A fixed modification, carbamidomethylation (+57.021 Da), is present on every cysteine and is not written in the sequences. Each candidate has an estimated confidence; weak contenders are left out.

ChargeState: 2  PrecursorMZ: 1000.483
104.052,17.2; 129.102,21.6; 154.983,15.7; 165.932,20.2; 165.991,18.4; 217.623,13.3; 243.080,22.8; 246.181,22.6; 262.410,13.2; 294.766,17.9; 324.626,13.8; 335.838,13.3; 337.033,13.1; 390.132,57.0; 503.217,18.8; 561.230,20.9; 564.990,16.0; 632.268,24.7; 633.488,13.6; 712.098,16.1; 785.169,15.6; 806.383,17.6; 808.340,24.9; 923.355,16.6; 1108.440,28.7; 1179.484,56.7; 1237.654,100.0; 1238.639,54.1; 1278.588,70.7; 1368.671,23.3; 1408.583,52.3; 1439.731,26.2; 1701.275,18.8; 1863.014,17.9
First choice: SMENVAMPAAHSENVSVVK
Estimated confidence: 0.60
Other candidates: none in contention
Neutral mass: 1998.951 Da
Ion assignments: immonium M (104.052), y1-H2O (129.102), y2 (246.181), b5 (561.230), b6 (632.268), y12 (1237.654), y14 (1439.731)

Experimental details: The sample was obtained from Bacillus amyloliquefaciens. Recorded for this sample: strain: Ba168 (CGMCC 6462); material: culture supernatant proteins; medium: inorganic nitrogen medium (glucose, ammonium sulfate); time: 72 h; extract: ammonium sulfate precipitate, tryptic digest. The peptides result from digestion with trypsin. These spectra were measured on Q Exactive.